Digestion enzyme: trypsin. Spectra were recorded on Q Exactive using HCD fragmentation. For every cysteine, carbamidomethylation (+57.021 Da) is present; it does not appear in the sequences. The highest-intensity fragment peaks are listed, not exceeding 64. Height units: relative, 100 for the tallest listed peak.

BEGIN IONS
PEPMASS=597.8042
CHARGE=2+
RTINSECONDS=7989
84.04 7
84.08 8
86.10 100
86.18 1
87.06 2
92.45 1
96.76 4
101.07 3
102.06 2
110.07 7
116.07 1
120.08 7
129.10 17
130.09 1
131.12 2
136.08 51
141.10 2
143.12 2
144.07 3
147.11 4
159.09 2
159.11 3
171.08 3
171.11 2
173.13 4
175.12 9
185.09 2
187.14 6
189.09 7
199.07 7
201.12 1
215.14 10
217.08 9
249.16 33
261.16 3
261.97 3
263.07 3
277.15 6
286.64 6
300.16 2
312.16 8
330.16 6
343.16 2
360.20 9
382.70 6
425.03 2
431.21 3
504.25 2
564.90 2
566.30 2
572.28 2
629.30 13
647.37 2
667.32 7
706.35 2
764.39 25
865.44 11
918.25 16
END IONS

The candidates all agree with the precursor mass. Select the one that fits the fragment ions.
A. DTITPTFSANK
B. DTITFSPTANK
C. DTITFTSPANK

Answer: A
How many b and y ions does each candidate match? 10 for A, 8 for B and 8 for C.

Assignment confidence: high, 99%
Fragment annotation: 84.08 imm K-NH3; 86.10 imm L/I; 87.06 imm N; 120.08 imm F; 129.10 y1-H2O; 130.09 y1-NH3; 147.11 y1; 187.14 TI-CO internal; 189.09 a2; 199.07 b2-H2O; 215.14 TI internal; 217.08 b2; 261.16 y2; 300.16 TPT internal; 312.16 b3-H2O; 330.16 b3; 382.70 y7(2+); 431.21 b4; 566.30 y5; 629.30 b6; 764.39 y7; 865.44 y8